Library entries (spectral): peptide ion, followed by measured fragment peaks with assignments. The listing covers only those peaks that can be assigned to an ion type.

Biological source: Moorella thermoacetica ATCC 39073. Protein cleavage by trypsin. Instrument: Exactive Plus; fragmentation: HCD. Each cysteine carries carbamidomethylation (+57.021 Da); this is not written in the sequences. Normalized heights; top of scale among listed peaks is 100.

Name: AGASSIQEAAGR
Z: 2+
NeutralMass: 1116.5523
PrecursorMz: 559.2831
productMz: [84.045, 86.097, 101.071, 102.055, 112.087, 129.066, 131.082, 158.092, 159.076, 173.129, 175.119, 198.087, 200.103, 201.123, 216.098, 232.140, 242.150, 269.124, 287.135, 303.177, 356.156, 374.214, 503.257, 550.283, 613.304, 614.290, 631.316, 744.398, 831.431]
i: [18, 97, 41, 9, 8, 48, 7, 7, 18, 29, 43, 8, 42, 22, 10, 20, 7, 13, 9, 23, 12, 34, 47, 10, 11, 20, 100, 46, 49]
ann: ["E-H2O immonium", "L/I immonium", "a2", "E immonium", "R-NH3 immonium", "b2", "int. AS-CO", "y1-NH3", "int. AS", "int. SI-CO", "y1", "int. GAS-H2O", "b3", "int. SI", "int. GAS", "y2", "int. IQ", "b4-H2O", "b4", "y3", "b5-H2O", "y4", "y5", "precursor-H2O++", "y6-H2O", "y6-NH3", "y6", "y7", "y8"]
How sure: 0.99

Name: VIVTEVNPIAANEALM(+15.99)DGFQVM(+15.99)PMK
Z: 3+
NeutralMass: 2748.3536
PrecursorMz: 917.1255
productMz: [201.105, 201.123, 211.144, 213.159, 229.099, 231.097, 244.092, 278.152, 282.180, 312.155, 312.227, 315.129, 325.186, 330.165, 375.205, 386.167, 395.264, 413.276, 429.234, 443.251, 458.243, 467.260, 504.229, 522.240, 524.307, 542.318, 621.308, 623.373, 641.386, 732.339, 738.396, 749.366, 755.429, 889.459, 953.454, 1004.483, 1068.484, 1151.519, 1215.518, 1264.601, 1328.605, 1335.639, 1399.634, 1720.797]
i: [9, 12, 8, 77, 9, 14, 11, 11, 13, 19, 18, 12, 12, 21, 100, 10, 7, 8, 15, 9, 15, 10, 7, 47, 17, 27, 19, 7, 14, 7, 11, 18, 19, 15, 28, 21, 31, 27, 28, 19, 13, 13, 12, 7]
ann: ["int. PM-CO", "int. VT", "int. PI", "b2", "int. PM", "int. TE", "int. NE", "y2", "int. PIA", "int. VTE-H2O", "b3", "int. ANE", "int. NPI", "int. VTE", "y3", "int. AANE", "b4-H2O", "b4", "int. VTEV", "int. IVTE", "y4-CH4SO", "int. PIAAN", "y4-H2O", "y4", "b5-H2O", "b5", "y5", "b6-H2O", "b6", "y6-NH3", "b7-NH3", "y6", "b7", "y8-CH4SO", "y8", "y9-CH4SO", "y9", "y10-CH4SO", "y10", "y11-CH4SO", "y11", "y12-CH4SO", "y12", "y16-CH4SO"]
How sure: 0.98

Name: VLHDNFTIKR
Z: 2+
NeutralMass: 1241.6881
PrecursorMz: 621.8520
productMz: [86.097, 110.072, 112.087, 120.081, 158.092, 175.119, 185.165, 213.160, 251.151, 253.093, 303.213, 332.208, 350.219, 366.177, 447.246, 465.248, 506.770, 515.775, 517.347, 572.318, 664.413, 778.457, 875.473, 876.465, 893.484, 1030.546]
i: [64, 86, 3, 5, 4, 43, 25, 6, 13, 20, 4, 5, 24, 3, 5, 5, 26, 100, 4, 16, 6, 33, 9, 8, 69, 18]
ann: ["L/I immonium", "H immonium", "R-NH3 immonium", "F immonium", "y1-NH3", "y1", "a2", "b2", "int. LH", "int. HD", "y2", "b3-H2O", "b3", "int. LHD", "y7++", "b4", "y8-H2O++", "y8++", "y4", "y9++", "y5", "y6", "y7-H2O", "y7-NH3", "y7", "y8"]
How sure: 0.99

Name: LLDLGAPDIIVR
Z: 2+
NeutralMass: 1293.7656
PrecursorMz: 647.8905
productMz: [175.118, 199.180, 227.175, 242.149, 274.186, 286.138, 326.170, 342.201, 356.720, 357.178, 387.271, 399.222, 439.253, 500.353, 712.432, 783.470, 840.490, 953.574, 1068.599, 1181.684]
i: [24, 87, 41, 8, 4, 16, 6, 79, 5, 16, 5, 5, 4, 33, 76, 23, 100, 35, 71, 4]
ann: ["y1", "a2", "b2", "int. LGA", "y2", "int. DLG", "int. PDI", "b3", "y6++", "int. DLGA", "y3", "int. LDLG", "int. PDII", "y4", "y6", "y7", "y8", "y9", "y10", "y11"]
How sure: 0.99

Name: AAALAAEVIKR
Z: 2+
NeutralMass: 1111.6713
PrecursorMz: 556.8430
productMz: [84.045, 84.081, 86.097, 115.087, 143.081, 157.134, 175.119, 185.128, 214.118, 256.165, 299.207, 300.155, 327.202, 358.226, 393.744, 398.240, 450.288, 485.805, 515.366, 644.408, 715.445, 786.482, 899.568, 970.605]
i: [14, 16, 100, 22, 39, 24, 33, 19, 71, 12, 13, 7, 20, 5, 13, 6, 15, 14, 13, 18, 54, 80, 17, 11]
ann: ["E-H2O immonium", "K-NH3 immonium", "L/I immonium", "a2", "b2", "int. AL-CO", "y1", "int. AL", "b3", "int. AAL", "a4", "int. AEV", "b4", "y6++", "y7++", "b5", "y8++", "y9++", "y4", "y5", "y6", "y7", "y8", "y9"]
How sure: 0.99